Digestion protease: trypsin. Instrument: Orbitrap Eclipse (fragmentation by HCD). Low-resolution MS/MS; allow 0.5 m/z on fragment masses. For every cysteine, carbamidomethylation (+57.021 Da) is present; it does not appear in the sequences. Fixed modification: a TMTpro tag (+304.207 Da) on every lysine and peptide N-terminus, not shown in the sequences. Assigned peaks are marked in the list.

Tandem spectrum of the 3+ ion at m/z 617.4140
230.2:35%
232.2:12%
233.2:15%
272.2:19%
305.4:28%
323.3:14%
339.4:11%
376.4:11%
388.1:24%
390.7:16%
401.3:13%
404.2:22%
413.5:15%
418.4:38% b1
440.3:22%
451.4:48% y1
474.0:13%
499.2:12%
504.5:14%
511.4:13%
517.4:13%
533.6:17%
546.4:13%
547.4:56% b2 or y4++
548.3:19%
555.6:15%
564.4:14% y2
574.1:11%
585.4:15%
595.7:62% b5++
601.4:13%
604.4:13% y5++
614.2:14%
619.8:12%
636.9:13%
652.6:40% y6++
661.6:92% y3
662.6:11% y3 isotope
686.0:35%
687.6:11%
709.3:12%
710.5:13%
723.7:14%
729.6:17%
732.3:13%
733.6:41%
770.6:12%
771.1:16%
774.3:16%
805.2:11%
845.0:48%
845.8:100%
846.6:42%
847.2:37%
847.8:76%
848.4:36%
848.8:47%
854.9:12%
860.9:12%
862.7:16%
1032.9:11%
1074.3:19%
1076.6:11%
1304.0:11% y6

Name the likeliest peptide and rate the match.
- LEPLKPLK (98%)

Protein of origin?
Proline-rich protein 12 (Prr12, E9PYL2), residues 1210 to 1217.

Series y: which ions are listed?
y1, y2, y3, y5 and y6.

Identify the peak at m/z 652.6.
The peak at m/z 652.6 is y6++: the last 6 residues (PLKPLK), charge 2+.

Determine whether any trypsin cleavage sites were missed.
No site was missed.